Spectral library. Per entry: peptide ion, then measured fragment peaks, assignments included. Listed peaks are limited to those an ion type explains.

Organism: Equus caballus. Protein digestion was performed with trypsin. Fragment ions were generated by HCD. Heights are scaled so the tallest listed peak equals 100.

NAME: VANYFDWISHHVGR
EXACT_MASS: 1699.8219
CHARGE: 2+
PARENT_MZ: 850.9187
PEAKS
143.12   18.08 = a2, 159.09   16.06 = W immonium, 171.11   33.74 = b2,
175.12   20.98 = y1, 186.09   13.87 = int AN, 232.14   37.62 = y2,
237.14   9.88 = int HV, 250.12   32.35 = int NY-CO, 275.12   4.82 = int HH,
278.11   13.64 = int NY, 285.16   58.15 = b3, 302.11   4.74 = int DW,
331.21   27.76 = y3, 344.15   4.76 = int SHH-H2O, 349.15   12.65 = int ANY,
362.15   6.57 = int SHH, 420.22   13.93 = a4, 425.18   8.10 = int NYF,
426.16   8.96 = int YFD, 448.22   11.90 = b4, 451.24   5.69 = y4-NH3,
461.23   5.73 = int SHHV, 468.27   45.00 = y4, 553.78   5.62 = y9++,
605.32   31.76 = y5, 627.31   8.99 = y10++, 674.35   5.22 = y6-H2O,
692.36   100.00 = y6, 708.84   5.51 = y11++, 710.31   5.25 = b6,
765.87   5.10 = y12++, 766.37   8.18 = y12++ 13C, 801.39   5.33 = y13++,
801.89   6.00 = y13++ 13C, 805.44   47.56 = y7, 974.49   6.16 = y8-NH3,
991.52   72.66 = y8, 1088.54   4.75 = y9-H2O, 1089.53   5.41 = y9-NH3,
1106.55   63.23 = y9, 1236.60   5.84 = y10-NH3, 1253.62   59.42 = y10,
1416.68   15.26 = y11, 1530.73   7.47 = y12
Probability correct: 99%

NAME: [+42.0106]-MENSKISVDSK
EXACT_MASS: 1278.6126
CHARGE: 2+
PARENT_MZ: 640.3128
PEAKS
146.06   36.79 = a1, 147.11   36.91 = y1, 173.13   6.26 = int IS-CO,
174.06   33.23 = b1, 201.12   2.98 = int IS, 202.08   6.79 = int NS,
216.13   37.23 = y2-H2O, 217.12   2.89 = y2-NH3, 226.08   14.61 = int EN-H2O,
234.14   100.00 = y2, 244.09   16.78 = int EN, 302.14   5.72 = int SVD,
303.10   13.15 = b2, 312.17   3.22 = int NSK-H2O, 313.11   7.63 = int ENS-H2O,
329.22   3.22 = int SKI, 330.18   6.32 = int NSK, 331.12   3.21 = int ENS,
331.16   5.43 = y3-H2O, 349.17   24.68 = y3, 417.14   8.33 = b3,
448.24   9.06 = y4, 486.17   2.54 = b4-H2O, 489.27   3.48 = y9++,
504.18   15.21 = b4, 517.26   6.87 = y5-H2O, 535.27   40.06 = y5,
544.78   3.62 = y10-H2O++, 615.25   3.65 = b5-NH3, 630.35   10.16 = y6-H2O,
631.31   6.65 = prec-H2O++, 631.82   7.95 = prec-H2O++ 13C, 648.36   27.44 = y6,
745.36   12.16 = b6, 776.46   10.31 = y7, 863.49   17.09 = y8,
960.50   5.45 = y9-NH3, 977.52   9.78 = y9, 1046.49   2.90 = b9,
1106.57   6.86 = y10
Probability correct: 99%

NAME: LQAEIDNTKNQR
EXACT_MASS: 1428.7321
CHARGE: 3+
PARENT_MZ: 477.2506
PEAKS
158.09   13.71 = y1-NH3, 173.09   55.18 = int AE-CO, 175.12   100.00 = y1,
183.08   18.15 = int AE-H2O, 201.09   63.43 = int AE, 212.14   11.96 = int TK-H2O,
216.10   13.93 = int NT, 225.12   33.06 = b2-NH3, 229.12   11.90 = int ID,
230.08   15.89 = int DN, 230.15   14.97 = int TK, 242.15   29.20 = b2,
303.18   24.10 = y2, 323.69   10.43 = y5++, 371.70   5.22 = y6-H2O++,
372.20   10.26 = y6-NH3++, 380.71   21.73 = y6++, 399.21   11.74 = y3-H2O,
400.19   16.63 = y3-NH3, 417.22   64.55 = y3, 438.22   21.23 = y7++,
494.76   17.07 = y8++, 495.27   19.26 = y8++ 13C, 528.29   9.79 = y4-NH3,
545.32   54.10 = y4, 550.28   10.55 = y9-H2O++, 550.78   11.63 = y9-H2O++ 13C,
594.80   9.82 = y10++, 629.34   9.47 = y5-NH3, 646.36   42.31 = y5,
650.32   9.42 = y11-NH3++, 743.38   24.73 = y6-NH3, 760.41   70.12 = y6,
858.41   38.40 = y7-NH3, 875.43   93.31 = y7, 971.49   12.56 = y8-NH3,
988.51   27.08 = y8
Probability correct: 99%

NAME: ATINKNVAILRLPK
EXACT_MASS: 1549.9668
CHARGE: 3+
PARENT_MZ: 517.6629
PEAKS
145.10   41.60 = a2, 147.11   40.89 = y1, 155.08   16.13 = b2-H2O,
173.09   32.49 = b2, 244.17   45.94 = y2, 383.27   17.61 = int ILR,
513.35   28.16 = y4, 626.44   84.64 = y5, 633.41   19.75 = y11++,
642.36   39.77 = b6, 739.52   100.00 = y6, 810.56   98.41 = y7,
909.63   42.08 = y8, 1023.67   62.43 = y9
Probability correct: 99%

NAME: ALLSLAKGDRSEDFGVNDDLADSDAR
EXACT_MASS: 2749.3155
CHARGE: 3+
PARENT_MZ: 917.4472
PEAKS
157.13   41.89 = a2, 158.09   4.11 = y1-NH3, 173.13   7.99 = int LS-CO,
175.12   12.94 = y1, 185.13   45.41 = b2, 200.14   3.68 = int AK,
201.12   12.70 = int LS, 229.13   4.39 = y2-NH3, 230.08   3.80 = int ND,
246.16   100.00 = y2, 254.15   9.16 = int SLA-H2O, 272.16   6.92 = int SLA,
296.20   8.67 = int LLS-H2O, 298.21   11.20 = b3, 314.21   3.88 = int LLS,
367.23   22.36 = b4-H2O, 385.24   13.27 = b4, 448.21   34.96 = y4,
480.32   4.70 = b5-H2O, 563.24   8.81 = y5, 634.28   16.70 = y6,
678.86   8.56 = b13++, 747.36   29.86 = y7, 856.07   3.23 = y24+++,
862.39   19.57 = y8, 941.42   8.77 = y17++, 977.42   10.24 = y9,
1027.44   17.48 = y19++, 1082.98   3.67 = y20-NH3++, 1118.50   4.13 = y21-NH3++,
1127.00   22.63 = y21++, 1183.55   8.11 = y22++, 1227.07   18.53 = y23++,
1247.55   7.10 = y12, 1283.61   9.26 = y24++, 1356.71   5.10 = b13,
1394.62   16.93 = y13
Probability correct: 99%